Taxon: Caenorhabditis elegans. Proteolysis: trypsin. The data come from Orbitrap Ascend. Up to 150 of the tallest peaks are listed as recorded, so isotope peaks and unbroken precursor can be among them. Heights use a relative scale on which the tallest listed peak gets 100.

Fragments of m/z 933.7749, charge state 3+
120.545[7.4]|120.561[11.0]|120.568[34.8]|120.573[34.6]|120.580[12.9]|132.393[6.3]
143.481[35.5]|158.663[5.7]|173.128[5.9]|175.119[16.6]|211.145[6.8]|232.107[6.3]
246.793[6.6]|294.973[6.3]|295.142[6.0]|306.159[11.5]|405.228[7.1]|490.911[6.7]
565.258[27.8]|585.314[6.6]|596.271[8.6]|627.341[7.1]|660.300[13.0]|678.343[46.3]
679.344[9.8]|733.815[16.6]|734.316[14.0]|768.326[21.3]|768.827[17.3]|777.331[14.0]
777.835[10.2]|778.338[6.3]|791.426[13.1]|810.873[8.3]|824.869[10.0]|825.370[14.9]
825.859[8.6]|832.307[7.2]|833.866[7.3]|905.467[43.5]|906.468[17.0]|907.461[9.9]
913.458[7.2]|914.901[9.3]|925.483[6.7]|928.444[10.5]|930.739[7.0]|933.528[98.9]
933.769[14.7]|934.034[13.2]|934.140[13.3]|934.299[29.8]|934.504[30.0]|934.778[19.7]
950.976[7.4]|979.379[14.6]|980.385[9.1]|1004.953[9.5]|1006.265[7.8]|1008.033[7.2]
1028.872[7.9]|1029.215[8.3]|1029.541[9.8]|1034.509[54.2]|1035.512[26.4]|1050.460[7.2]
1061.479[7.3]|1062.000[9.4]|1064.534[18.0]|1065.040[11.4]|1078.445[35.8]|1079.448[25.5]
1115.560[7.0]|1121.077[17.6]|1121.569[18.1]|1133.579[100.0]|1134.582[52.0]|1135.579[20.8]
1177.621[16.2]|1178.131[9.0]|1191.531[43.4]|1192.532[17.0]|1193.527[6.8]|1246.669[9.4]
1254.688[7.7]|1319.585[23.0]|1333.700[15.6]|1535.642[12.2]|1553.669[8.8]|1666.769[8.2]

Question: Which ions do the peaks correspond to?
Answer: 175.119 y1+, 306.159 y2+, 405.228 y3+, 565.258 y4+, 596.271 b10++, 660.300 b11++, 678.343 y5+, 679.344 y5+ iso1, 733.815 b12++, 734.316 b12++ iso1, 768.326 b13-H2O++, 768.827 b13-H2O++ iso1, 777.331 b13++, 777.835 b13++ iso1, 778.338 b13++ iso2, 791.426 y6+, 824.869 b14-H2O++, 825.370 b14-NH3++, 832.307 b7+, 833.866 b14++, 905.467 y7+, 906.468 y7+ iso1, 979.379 b8+, 980.385 b8+ iso1, 1004.953 b17++, 1034.509 y8+, 1035.512 y8+ iso1, 1078.445 b9+, 1079.448 b9+ iso1, 1115.560 y9-H2O+, 1133.579 y9+, 1134.582 y9+ iso1, 1135.579 y9+ iso2, 1191.531 b10+, 1192.532 b10+ iso1, 1193.527 b10+ iso2, 1246.669 y10+, 1319.585 b11+, 1333.700 y11+, 1535.642 b13-H2O+, 1553.669 b13+

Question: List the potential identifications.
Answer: ADYEDHTFVLQM(ox)SIVENIIC(cam)VMR, confident

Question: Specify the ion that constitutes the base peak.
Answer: m/z 1133.579, ion y9+, the last 9 residues (VENIICVMR), charge 1+.

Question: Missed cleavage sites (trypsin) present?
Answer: None were missed.

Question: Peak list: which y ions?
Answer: y1, y2, y3, y4, y5, y6, y7, y8, y9, y10 and y11.

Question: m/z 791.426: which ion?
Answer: That peak, m/z 791.426, is y6+: the last 6 residues (IICVMR), charge 1+.